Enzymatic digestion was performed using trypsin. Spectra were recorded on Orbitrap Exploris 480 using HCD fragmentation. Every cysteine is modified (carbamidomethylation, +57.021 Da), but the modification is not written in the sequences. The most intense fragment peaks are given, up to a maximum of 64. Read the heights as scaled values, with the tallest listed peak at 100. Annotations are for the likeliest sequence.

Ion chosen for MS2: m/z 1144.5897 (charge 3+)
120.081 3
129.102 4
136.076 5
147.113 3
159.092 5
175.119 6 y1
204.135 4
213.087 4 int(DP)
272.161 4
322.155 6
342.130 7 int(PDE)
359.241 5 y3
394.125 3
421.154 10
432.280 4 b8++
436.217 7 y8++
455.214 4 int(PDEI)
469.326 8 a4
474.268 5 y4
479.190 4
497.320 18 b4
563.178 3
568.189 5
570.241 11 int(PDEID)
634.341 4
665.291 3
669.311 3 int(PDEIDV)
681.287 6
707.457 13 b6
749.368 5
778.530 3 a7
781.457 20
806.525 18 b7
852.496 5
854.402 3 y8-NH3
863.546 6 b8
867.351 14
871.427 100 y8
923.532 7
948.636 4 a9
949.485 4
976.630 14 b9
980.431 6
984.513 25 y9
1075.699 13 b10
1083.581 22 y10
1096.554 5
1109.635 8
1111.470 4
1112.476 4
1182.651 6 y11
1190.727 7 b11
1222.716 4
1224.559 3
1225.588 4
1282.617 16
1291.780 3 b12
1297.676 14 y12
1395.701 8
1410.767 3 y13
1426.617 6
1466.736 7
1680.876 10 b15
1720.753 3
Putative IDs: {"RLNIPIVGIVDTNCDPDEIDVVIPANDDAIR": "99%"}
Modifications: only the fixed ones; Molecular formula: C147H243N41O51S; Error: +2.0 ppm; Cleavages seen: 18 of 30; Measured neutral mass: 3430.747 Da; Residues the ladder does not order: R1-I4, P5-I6, N13-D15, P16-E18, P24-D27, A29-I30